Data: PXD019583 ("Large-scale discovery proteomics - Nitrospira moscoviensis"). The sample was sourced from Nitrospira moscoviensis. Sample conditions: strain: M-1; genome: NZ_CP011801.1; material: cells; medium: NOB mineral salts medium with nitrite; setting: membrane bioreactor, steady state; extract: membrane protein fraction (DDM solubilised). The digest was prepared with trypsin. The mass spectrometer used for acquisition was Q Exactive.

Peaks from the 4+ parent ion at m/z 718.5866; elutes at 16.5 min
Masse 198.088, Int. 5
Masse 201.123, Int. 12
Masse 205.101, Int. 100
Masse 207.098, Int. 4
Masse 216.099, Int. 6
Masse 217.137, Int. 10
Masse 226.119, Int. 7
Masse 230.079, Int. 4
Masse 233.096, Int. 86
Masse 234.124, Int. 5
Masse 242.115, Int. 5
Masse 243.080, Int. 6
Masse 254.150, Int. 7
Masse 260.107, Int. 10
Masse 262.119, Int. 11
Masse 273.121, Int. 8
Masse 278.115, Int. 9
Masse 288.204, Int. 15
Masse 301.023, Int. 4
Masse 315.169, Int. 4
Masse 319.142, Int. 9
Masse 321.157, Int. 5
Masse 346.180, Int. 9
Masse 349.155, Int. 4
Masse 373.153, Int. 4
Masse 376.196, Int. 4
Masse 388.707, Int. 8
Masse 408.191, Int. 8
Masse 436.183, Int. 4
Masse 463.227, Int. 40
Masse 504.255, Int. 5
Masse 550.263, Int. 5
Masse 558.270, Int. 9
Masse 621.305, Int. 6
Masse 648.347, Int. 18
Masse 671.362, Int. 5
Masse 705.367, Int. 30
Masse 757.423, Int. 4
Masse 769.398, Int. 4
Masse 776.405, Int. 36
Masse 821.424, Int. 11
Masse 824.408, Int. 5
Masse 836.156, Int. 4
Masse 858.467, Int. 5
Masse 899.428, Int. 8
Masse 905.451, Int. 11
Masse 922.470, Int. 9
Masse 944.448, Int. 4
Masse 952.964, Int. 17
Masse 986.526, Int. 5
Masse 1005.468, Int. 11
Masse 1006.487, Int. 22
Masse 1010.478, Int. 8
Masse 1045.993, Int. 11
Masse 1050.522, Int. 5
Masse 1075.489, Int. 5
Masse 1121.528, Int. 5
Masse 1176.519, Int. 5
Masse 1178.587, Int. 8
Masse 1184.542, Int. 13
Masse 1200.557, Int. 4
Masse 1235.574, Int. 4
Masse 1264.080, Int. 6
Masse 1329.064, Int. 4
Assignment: TMISAGGYADTRPVESNDTEAGK[Carbamidomethyl]SSNR
Probability correct: 0.90
Modified residues: carbamidomethylation on K23
Chemical formula: C115H187N37O47S
Error: +2.5 ppm
Explained intensity: 67%
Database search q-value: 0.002
Protein match: OmpA-like domain-containing protein (NITMOv2_2507, A0A0K2GD97)
Residues: 468-494
Protein's organism: Nitrospira moscoviensis
Precursor neutral mass: 2870.317 Da
Order taken from the database: T1-M2, S4-A5, G6-Y8, T11-S16, S25-R27
Peak identities: y_3 376.20 | y_4 463.23 | y_5 648.35 | y_6 705.37 | y_7 776.41 | y_7^2 388.71 | y_8 905.45 | y_9 1006.49 | y_10 1121.53 | y_11 1235.57 | y_17^2 952.96 | y_18^2 1010.48 | y_19^2 1045.99 | y_22^2 1184.54 | b_2 233.10 | b_3 346.18 | b_5 504.26 | y_17-17^2 944.45 | b_21-17^2 1075.49 | a_2 205.10 | SAG-18 internal 198.09 | IS internal 201.12 | SAG internal 216.10 | ND internal 230.08 | SAGG internal 273.12 | GGY internal 278.12 | AGGY internal 349.16